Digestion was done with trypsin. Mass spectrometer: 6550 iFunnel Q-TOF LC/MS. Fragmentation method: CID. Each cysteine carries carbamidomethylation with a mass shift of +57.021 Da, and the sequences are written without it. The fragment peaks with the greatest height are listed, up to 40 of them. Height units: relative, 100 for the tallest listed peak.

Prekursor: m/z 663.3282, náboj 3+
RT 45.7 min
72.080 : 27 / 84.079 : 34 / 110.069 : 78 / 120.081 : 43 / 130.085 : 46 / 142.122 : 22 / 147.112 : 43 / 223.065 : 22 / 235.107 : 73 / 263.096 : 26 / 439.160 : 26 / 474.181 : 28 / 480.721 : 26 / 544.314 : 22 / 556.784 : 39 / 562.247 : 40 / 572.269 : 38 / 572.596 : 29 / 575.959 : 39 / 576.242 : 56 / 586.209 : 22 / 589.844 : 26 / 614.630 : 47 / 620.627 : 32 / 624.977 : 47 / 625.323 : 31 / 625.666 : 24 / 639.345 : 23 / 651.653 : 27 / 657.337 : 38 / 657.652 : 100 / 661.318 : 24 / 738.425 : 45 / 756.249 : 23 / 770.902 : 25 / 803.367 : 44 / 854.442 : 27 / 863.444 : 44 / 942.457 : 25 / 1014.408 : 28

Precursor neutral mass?
It is 1986.963 Da, since (m/z − 1.00728) × 3 gives that value.

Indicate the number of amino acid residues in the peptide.
17 residues in total.

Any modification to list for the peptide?
Nope.

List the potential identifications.
1. DFGEDHEALHVVQQHVK, secure

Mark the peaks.
657.652  precursor-NH3+++
110.069  immonium H
235.107  a2+
576.242  b10++
624.977  y16+++
130.085  y1-NH3+
738.425  y6+
863.444  y15++
803.367  b14++
120.081  immonium F
147.112  y1+
575.959  y15+++
1014.408  b9+
72.080  immonium V
854.442  y15-H2O++
639.345  y5+
544.314  y9++